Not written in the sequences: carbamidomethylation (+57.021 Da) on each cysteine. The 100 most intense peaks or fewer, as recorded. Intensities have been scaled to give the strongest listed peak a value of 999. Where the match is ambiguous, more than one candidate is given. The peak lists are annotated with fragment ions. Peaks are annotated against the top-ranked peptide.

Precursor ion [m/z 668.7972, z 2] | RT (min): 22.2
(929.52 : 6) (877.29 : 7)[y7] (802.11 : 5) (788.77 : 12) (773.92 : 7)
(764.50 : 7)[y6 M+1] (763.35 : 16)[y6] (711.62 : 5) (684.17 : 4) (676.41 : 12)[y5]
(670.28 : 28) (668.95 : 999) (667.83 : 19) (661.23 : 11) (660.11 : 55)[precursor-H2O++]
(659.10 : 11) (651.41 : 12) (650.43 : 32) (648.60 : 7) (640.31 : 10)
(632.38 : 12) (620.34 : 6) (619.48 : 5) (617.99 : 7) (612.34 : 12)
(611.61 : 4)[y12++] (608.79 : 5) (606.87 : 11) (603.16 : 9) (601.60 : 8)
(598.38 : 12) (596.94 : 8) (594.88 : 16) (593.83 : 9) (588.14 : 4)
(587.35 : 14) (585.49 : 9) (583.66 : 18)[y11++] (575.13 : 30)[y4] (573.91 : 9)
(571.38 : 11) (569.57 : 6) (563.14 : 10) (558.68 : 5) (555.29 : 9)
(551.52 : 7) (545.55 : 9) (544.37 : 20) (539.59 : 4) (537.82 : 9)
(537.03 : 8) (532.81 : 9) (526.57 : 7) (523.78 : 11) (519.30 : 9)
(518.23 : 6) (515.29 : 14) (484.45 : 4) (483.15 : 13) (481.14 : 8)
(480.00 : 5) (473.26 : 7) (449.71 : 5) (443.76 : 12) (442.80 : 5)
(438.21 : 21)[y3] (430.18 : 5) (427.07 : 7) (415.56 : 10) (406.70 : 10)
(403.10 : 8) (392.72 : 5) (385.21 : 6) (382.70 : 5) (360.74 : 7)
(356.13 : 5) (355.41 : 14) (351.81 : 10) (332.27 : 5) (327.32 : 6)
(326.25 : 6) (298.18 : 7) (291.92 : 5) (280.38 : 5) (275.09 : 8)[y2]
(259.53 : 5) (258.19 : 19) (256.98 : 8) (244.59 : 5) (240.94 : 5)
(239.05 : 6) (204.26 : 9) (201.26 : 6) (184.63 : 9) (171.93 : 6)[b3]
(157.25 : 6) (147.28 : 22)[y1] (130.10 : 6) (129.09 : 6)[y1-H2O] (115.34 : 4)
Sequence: GGGGGSSNSTHYQK
Probability correct: 99%
Modified residues: none
Monoisotopic mass: 1335.5804 Da
Precursor error: -0.4 ppm
Share of listed intensity explained: 11%
Bonds covered: 9 of 13
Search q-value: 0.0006
Precursor neutral mass: 1335.580 Da
Residues whose order the peaks leave open: G4-S7

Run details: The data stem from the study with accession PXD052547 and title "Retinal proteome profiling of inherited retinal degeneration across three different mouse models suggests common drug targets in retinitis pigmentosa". Source species: Mus musculus. Conditions of this sample: material: retina; genotype: RhoP23H/WT heterozygous; health: retinitis pigmentosa model (autosomal dominant). The sample was digested using trypsin. Setup: Orbitrap Fusion Lumos, HCD. Low-resolution MS/MS; allow 0.5 m/z on fragment masses.